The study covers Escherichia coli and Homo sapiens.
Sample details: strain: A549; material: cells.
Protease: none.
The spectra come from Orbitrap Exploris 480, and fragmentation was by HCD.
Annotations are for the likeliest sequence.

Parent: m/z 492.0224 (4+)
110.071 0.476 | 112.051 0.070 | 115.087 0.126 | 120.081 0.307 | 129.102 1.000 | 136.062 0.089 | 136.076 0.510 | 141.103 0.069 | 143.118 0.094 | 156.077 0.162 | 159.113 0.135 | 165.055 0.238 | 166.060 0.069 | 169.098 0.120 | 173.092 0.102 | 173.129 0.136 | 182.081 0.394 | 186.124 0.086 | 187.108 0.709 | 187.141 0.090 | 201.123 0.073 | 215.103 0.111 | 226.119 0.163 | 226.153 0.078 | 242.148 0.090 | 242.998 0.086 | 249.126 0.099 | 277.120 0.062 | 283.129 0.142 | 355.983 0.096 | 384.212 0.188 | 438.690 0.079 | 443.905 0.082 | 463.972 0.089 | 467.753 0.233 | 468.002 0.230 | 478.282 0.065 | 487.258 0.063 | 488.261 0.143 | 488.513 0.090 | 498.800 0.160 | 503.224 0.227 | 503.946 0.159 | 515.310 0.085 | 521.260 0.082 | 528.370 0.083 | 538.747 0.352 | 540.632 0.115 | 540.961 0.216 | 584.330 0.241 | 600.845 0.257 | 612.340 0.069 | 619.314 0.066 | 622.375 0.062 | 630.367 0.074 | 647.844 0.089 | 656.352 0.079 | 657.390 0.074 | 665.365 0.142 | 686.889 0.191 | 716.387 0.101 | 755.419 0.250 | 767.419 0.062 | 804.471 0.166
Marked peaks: [(156.077, "y1"), (716.387, "y5"), (622.375, "y10²⁺"), (686.889, "y11²⁺"), (755.419, "y12²⁺"), (503.946, "y12³⁺"), (584.330, "y14³⁺"), (215.103, "b2"), (478.282, "y7-NH3²⁺"), (187.108, "a2"), (110.071, "immonium H"), (120.081, "immonium F")]
Top candidate: DVIQHETIGKKFEKRH, probability 90%
Molecular formula: C87H141N27O25; Monoisotopic mass: 1964.0592 Da; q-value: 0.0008; Protein: X-ray repair cross-complementing protein 5 (XRCC5, P13010); Protein positions: 116-131; Species: Homo sapiens; Order not fixed by the main ion series: D1-V2, I3-Q4, T7-K11, F12-R15